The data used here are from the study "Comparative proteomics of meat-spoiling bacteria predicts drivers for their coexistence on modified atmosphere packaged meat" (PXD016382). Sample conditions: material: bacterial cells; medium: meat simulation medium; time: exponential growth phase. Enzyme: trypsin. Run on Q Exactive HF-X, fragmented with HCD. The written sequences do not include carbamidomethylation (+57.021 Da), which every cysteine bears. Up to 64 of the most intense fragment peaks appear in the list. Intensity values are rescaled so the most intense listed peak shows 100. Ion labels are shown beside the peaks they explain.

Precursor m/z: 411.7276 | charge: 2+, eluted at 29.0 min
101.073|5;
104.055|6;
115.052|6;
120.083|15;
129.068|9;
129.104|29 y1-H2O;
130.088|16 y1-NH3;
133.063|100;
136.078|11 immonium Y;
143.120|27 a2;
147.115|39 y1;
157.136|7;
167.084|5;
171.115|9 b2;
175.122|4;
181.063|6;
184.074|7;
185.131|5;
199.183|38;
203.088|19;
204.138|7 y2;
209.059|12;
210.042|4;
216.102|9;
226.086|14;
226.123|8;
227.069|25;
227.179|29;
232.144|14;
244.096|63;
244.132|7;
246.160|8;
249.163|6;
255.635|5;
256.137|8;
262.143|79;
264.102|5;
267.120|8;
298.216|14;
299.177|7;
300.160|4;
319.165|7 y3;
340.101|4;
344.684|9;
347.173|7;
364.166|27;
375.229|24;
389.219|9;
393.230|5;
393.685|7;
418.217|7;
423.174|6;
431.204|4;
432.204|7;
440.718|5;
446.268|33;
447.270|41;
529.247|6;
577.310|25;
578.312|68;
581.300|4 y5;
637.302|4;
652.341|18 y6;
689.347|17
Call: AVAYVDGK
Probability correct: 90%
Chemical formula: C37H59N9O12
Theoretical neutral mass: 821.4283 Da
Mass error: +15.0 ppm
Explained intensity: 16%
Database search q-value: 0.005
Precursor neutral mass: 821.441 Da
Residues the ladder does not order: A1-V2, Y4-V5